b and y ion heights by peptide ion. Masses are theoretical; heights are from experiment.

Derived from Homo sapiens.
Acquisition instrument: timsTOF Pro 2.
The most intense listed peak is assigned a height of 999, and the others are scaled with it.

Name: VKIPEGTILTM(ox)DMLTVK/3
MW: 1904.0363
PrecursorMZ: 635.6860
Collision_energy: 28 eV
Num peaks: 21
341.255 563 b3
347.229 100 y3
460.313 254 y4
476.297 699 b9^2
477.735 681 y8^2
526.821 836 b10^2
534.277 690 y9^2
706.380 400 y6
723.373 309 b13^2
725.419 999 b7
779.915 245 b14^2
782.902 627 y14^2
830.438 409 b15^2
838.503 291 b8
839.444 599 y15^2
853.416 400 y7
951.587 545 b9
954.463 736 y8
1052.635 645 b10
1067.547 191 y9
1445.738 227 b13

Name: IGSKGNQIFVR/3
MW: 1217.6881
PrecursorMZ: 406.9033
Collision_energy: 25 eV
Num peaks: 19
258.145 94 b3
274.187 88 y2
279.156 99 b6^2
343.185 92 b7^2
421.256 471 y3
443.261 75 b5
481.283 219 y8^2
524.799 193 y9^2
534.340 361 y4
553.309 999 y10^2
557.304 146 b6
662.398 178 y5
685.363 238 b7
776.441 19 y6
798.447 133 b8
833.463 507 y7
945.515 80 b9
961.558 80 y8
1048.590 82 y9

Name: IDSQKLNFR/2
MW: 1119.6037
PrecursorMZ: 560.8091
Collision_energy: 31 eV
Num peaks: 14
229.118 187 b2
316.150 140 b3
322.187 151 y2
436.230 374 y3
444.209 142 b4
549.314 999 y4
572.304 318 b5
677.409 806 y5
685.388 159 b6
799.431 173 b7
805.468 209 y6
892.500 354 y7
946.499 78 b8
1007.527 343 y8